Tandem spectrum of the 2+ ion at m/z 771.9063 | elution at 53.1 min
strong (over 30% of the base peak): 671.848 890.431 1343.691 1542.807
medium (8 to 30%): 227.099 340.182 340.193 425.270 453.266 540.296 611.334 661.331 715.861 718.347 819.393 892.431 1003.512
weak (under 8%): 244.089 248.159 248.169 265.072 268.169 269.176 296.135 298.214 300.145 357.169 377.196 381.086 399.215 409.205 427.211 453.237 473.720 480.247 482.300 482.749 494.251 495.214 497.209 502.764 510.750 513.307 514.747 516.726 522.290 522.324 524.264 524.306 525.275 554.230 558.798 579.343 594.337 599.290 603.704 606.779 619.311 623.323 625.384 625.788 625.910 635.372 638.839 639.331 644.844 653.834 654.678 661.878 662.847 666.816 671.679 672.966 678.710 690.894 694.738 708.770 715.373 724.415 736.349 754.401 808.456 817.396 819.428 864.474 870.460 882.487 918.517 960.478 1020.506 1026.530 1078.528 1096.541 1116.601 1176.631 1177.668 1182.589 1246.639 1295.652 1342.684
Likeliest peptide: LSPELLATGHFETK
Confidence in the match: 0.99
Not ruled out: nothing close
Molecular formula: C70H111N17O22 | Monoisotopic mass: 1541.8090 Da | Share of listed intensity explained: 52% | Bonds covered: 12 of 13 | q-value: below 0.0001 | Source protein: Hexokinase-2 (HK2, A0A3Q1LZ02) | Protein positions: 324-337 | Protein's organism: Bos taurus | Neutral mass: 1541.798 Da
Annotated peaks: y12^2 671.848; precursor 1542.807; y8 890.431; y9 1003.512; y7 819.393; int PEL 340.182; y6 718.347; y5 661.331; b5 540.296; int PELL 453.266; y4 524.264; y12-H2O^2 662.847; b6-H2O 635.372; b5-H2O 522.290; int PELLA 524.306; y12 1342.684; b9 882.487; y13^2 715.373; int TGH 296.135; y11^2 623.323; y10^2 558.798; b12-H2O^2 639.331; y10 1116.601; b4 427.211; b4-H2O 409.205; y3 377.196; b7 724.415; y2 248.159; b9-H2O 864.474; b12 1295.652

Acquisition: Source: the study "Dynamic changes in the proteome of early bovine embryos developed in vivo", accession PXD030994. Organism(s): Bos taurus. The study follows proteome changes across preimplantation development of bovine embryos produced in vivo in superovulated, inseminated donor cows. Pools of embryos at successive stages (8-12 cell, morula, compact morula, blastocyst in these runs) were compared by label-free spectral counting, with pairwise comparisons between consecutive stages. Digestion: trypsin. These spectra were measured on timsTOF Pro.